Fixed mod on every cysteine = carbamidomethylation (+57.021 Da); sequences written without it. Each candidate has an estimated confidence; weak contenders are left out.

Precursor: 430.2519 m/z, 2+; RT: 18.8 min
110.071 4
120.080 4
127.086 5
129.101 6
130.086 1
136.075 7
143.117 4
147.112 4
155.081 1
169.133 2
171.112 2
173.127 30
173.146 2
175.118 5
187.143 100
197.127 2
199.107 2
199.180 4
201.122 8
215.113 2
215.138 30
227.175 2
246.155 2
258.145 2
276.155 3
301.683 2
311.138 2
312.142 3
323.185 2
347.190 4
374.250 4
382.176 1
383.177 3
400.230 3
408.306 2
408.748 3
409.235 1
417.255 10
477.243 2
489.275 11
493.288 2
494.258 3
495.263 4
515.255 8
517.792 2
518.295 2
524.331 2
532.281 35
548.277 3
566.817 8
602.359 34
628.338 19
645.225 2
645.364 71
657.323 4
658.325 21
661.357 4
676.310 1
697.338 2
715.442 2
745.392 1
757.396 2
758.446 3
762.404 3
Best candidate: TLIDK[Carbamyl]AR, probability 90%
Formula: C36H66N12O12
Cleavages seen: 6 of 6
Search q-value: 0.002
Source protein: Proteasome subunit alpha type-5 (PSMA5, P28066)
Taxon: Homo sapiens
Observed mass: 858.489 Da
Fragment matches:
175.118  y1
187.143  a2
197.127  b2-H2O
199.180  LI-CO internal
215.138  b2
227.175  LI internal
246.155  y2
323.185  y5^2
400.230  y3-NH3
417.255  y3
515.255  y4-NH3
532.281  y4
628.338  y5-NH3
645.364  y5
758.446  y6

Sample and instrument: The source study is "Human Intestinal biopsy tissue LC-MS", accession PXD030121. The sample was obtained from Homo sapiens. The sample was digested using trypsin. Acquired on Orbitrap Exploris 480 with HCD.